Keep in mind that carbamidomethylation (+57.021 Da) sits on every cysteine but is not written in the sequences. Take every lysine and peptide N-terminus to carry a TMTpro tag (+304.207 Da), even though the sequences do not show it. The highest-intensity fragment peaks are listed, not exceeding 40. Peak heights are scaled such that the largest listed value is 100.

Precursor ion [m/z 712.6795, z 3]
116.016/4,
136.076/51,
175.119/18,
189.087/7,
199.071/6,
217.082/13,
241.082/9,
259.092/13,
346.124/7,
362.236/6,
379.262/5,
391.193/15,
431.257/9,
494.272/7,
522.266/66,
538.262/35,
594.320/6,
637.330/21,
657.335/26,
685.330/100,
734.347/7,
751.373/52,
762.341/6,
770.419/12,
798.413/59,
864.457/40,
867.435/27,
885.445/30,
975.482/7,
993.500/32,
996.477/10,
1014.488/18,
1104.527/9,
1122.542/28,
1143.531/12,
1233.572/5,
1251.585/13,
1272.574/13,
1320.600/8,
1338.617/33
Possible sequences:
  GCYLSEEELNVFSER (prob. 99%)
Mods: only the fixed ones
Elemental formula: C86[13C]7H143N21[15N]2O32S
Theoretical neutral mass: 2135.0166 Da
Error: +0.0 ppm
Bond coverage: 13 of 14
Source protein: Guanine deaminase (Gda, Q9WTT6)
Protein's organism: Rattus norvegicus
Precursor neutral mass: 2135.017 Da
Identified fragments: {"Y immonium": 136.076, "y1": 175.119, "int. SE-CO": 189.087, "int. SE-H2O": 199.071, "int. SE": 217.082, "int. EE-H2O": 241.082, "int. EE": 259.092, "int. SEE": 346.124, "b1": 362.236, "y3": 391.193, "a2": 494.272, "b2": 522.266, "y4": 538.262, "y5": 637.330, "a3": 657.335, "b3": 685.330, "y6-NH3": 734.347, "y6": 751.373, "a4": 770.419, "b4": 798.413, "y7": 864.457, "b5-H2O": 867.435, "b5": 885.445, "y8-H2O": 975.482, "y8": 993.500, "b6-H2O": 996.477, "b6": 1014.488, "y9-H2O": 1104.527, "y9": 1122.542, "b7": 1143.531, "y10-H2O": 1233.572, "y10": 1251.585, "b8": 1272.574, "y11-H2O": 1320.600, "y11": 1338.617}

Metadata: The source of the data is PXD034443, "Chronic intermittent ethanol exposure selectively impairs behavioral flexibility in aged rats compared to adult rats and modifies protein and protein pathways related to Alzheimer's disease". The sample analysed here came from Rattus norvegicus. Sample conditions: material: hippocampus; time: young adult (8 weeks old at start); tmt mix: ethanol gavage and water gavage rats; fraction: 15. Peptides were produced with trypsin as the protease. MS instrument: Q Exactive HF.